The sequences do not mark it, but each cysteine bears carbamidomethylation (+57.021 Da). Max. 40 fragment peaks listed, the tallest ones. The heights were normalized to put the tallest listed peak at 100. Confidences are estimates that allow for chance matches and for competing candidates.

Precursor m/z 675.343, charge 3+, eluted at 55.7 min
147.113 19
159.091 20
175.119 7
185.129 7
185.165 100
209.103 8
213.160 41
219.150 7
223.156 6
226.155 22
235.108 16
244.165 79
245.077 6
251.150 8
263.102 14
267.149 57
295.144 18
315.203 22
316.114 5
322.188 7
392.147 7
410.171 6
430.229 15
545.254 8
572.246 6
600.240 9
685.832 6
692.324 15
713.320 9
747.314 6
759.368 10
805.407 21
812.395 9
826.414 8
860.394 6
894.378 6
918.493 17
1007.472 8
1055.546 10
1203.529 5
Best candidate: LVFFFDEAHLLFDDAPK (confidence 99%)
Modified residues: none | Chemical formula: C99H138N20O26 | Calculated monoisotopic mass: 2023.0091 Da | Bonds covered: 12 of 16 | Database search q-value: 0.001 | Source protein: Helicase HerA-like C-terminal domain-containing protein (LMG27198_11550, A0A9W6GSL1) | Protein positions: 272-288 | Measured neutral mass: 2023.007 Da | Residues whose order the peaks leave open: L1-V2, D6-A8
Annotated peaks: 147.113 = y1, 185.165 = a2, 209.103 = int(AH), 213.160 = b2, 223.156 = int(HL-CO), 226.155 = y2-H2O, 235.108 = int(FD-CO), 244.165 = y2, 245.077 = int(DE), 251.150 = int(HL), 263.102 = int(FD), 267.149 = int(FF-CO), 295.144 = int(FF), 315.203 = y3, 316.114 = int(DEA), 322.188 = int(AHL), 392.147 = int(FDE), 410.171 = int(FFD), 430.229 = y4, 545.254 = y5, 685.832 = y12^2, 692.324 = y6, 759.368 = y13^2, 805.407 = y7, 918.493 = y8, 1055.546 = y9

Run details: Sample conditions: organism: bioreactor microbial community (Methylocystis, Pseudoxanthomonas, Meiothermus); treatment: methane with selenate as electron acceptor. Digest: trypsin. The mass spectrometer used was Q Exactive Plus, with HCD as the fragmentation method.